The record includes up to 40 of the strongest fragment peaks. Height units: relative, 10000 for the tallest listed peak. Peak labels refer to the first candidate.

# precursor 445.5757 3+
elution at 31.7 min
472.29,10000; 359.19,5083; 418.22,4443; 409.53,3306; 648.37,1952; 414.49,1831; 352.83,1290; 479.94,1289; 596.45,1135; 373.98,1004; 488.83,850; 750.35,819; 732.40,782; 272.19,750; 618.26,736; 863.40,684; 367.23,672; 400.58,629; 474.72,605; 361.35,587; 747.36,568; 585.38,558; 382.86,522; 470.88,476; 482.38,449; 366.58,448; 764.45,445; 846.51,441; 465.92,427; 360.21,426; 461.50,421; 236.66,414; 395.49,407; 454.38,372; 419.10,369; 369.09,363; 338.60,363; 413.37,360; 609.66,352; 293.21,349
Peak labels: 272.19 y2 +PR | 359.19 y3 +S | 472.29 y4 +L | 236.66 y4^2 | 585.38 y5 +L | 293.21 y5^2 | 470.88 y9^2 | 618.26 y12^2 +GTH | 482.38 b5 | 750.35 b8 +PNG | 863.40 b9 +L | 488.83 b10^2 +L | 418.22 y8-H2O^2 | 479.94 b10-H2O^2 | 360.21 y3 M+1
Likeliest peptide: VGTHSPNGLLSPR
Estimated probability: 99%
Other contenders: none found
Modifications: none | Chemical formula: C57H95N19O18 | Monoisotopic mass: 1333.7102 Da | Explained intensity: 58% | Backbone bonds with an ion: 7 of 12 | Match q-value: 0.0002 | Measured neutral mass: 1333.705 Da

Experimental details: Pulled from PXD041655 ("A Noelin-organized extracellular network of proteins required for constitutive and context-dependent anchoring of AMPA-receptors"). Species listed for the study: Mus musculus and Rattus norvegicus. Conditions of this sample: method: Orbitrap Elite, nanoLC-MS/MS, CID top-10, positive; genotype: wild type; treatment: affinity purification with anti-GluA1-4 antibody mix. The proteins were cleaved with trypsin. Frag. method: CID. Fragment masses are of low resolution, good to about 0.5 m/z.